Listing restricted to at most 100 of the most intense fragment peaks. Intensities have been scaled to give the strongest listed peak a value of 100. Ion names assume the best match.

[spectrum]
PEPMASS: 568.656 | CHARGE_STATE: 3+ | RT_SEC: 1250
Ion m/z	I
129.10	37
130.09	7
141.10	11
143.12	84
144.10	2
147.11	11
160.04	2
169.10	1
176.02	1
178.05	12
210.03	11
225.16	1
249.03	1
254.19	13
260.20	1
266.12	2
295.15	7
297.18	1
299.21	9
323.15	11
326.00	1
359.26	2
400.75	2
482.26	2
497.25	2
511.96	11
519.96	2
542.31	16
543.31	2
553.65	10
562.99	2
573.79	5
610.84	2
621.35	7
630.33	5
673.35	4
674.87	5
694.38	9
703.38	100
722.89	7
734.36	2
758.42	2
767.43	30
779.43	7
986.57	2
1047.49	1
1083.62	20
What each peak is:
mz,ion
129.10,y1-H2O
130.09,y1-NH3
141.10,b2-H2O²⁺
143.12,a1
147.11,y1
260.20,y2
266.12,internal GAH
299.21,b2
323.15,internal GGAH
359.26,y3
400.75,y7²⁺
497.25,internal PGEGR
511.96,y15³⁺
542.31,y10²⁺
562.99,precursor-NH3³⁺
610.84,y11²⁺
621.35,b6
673.35,b13²⁺
674.87,y13²⁺
694.38,y14-H2O²⁺
703.38,y14²⁺
722.89,b14²⁺
758.42,y15-H2O²⁺
767.43,y15²⁺
779.43,b15²⁺
986.57,y9
1083.62,y10
Top hit: (cam)-LKGGAHPGEGRVEVLK 0.75; else LK(cam)GGAHPGEGRVEVLK 0.05
Precursor neutral mass: 1702.946 Da

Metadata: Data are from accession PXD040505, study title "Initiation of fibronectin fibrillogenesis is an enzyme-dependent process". Species sampled: Homo sapiens. The study asks whether fibronectin fibril formation starts with an enzyme-dependent step before force transmission, namely fibronectin oxidation by lysyl oxidase family members. Mass spectrometry was used to detect oxidation of lysine residues on fibronectin. The proteins underwent trypsin digestion. The experiment used HCD for fragmentation.